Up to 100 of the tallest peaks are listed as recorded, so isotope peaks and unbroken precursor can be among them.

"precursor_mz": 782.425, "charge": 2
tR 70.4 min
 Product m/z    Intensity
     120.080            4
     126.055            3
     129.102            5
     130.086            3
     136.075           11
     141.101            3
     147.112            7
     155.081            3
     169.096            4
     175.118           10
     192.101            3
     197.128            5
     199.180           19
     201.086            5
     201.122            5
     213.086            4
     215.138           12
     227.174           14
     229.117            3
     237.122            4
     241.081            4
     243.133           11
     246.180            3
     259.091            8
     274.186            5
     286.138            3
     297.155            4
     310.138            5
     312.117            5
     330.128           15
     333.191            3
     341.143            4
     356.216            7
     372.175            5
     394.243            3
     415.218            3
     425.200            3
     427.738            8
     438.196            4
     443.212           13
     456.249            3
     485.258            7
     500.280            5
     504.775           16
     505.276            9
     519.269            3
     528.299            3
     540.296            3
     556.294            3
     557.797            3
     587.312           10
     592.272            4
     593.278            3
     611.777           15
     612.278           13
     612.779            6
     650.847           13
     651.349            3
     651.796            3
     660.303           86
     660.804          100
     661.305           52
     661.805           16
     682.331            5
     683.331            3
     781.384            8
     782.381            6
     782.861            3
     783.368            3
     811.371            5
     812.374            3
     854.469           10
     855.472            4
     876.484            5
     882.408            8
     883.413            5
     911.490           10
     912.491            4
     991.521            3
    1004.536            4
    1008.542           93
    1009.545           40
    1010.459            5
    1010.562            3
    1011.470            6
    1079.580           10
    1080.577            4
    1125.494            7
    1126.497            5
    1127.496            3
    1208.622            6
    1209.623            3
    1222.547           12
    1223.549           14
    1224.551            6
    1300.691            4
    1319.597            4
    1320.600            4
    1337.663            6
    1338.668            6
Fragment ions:
y(1) +R	175.12
y(2) +V	274.19
y(4) +PE	500.28
y(5) +S	587.31
y(8) +PGI	854.47
y(8)^2	427.74
y(9) +G	911.49
y(9)^2	456.25
y(10) +P	1008.54
y(10)^2	504.78
y(11) +A	1079.58
y(11)^2	540.30
y(12) +E	1208.62
y(13) +E	1337.66
b(2) +II	227.17
b(3) +E	356.22
b(4) +E	485.26
b(5) +A	556.29
y(10)-17	991.52
a(2)	199.18
a(5)	528.30
EEA-18 internal	312.12
EEA internal	330.13
IEE internal	372.18
IEEA internal	443.21
y(10)^2 iso1	505.28
y(8) iso1	855.47
y(9) iso1	912.49
y(10) iso1	1009.55
y(11) iso1	1080.58
y(12) iso1	1209.62
y(13) iso1	1338.67
Top hit: IIEEAPGPGISPEVR
Estimated confidence: 99%
Next best: nothing close
Chemical formula: C69H114N18O23
Theoretical neutral mass: 1562.8304 Da
Backbone bonds with an ion: 10 of 14
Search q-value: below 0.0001
Protein: Methylcrotonoyl-CoA carboxylase subunit alpha, mitochondrial (MCCC1, A0A671UIY4)
Protein positions: 288-302
Species: Sparus aurata
Residues whose order the peaks leave open: P8-I10, P12-E13
Further peaks fit a co-eluting peptide: ELPPDQAEYC(+57.02)IAR (2+), giving b(2) 243.13, y(4) 519.27, y(5) 682.33, y(6) 811.37, y(7) 882.41, y(9) 1125.49, y(10) 1222.55, y(11) 1319.60

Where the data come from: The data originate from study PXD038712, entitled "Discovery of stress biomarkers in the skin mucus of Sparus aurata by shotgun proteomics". The sample was prepared from Sparus aurata. Conditions of this sample: material: skin mucus; treatment: hypoxia. The peptides come from proteins digested with trypsin. MS instrument: Q Exactive.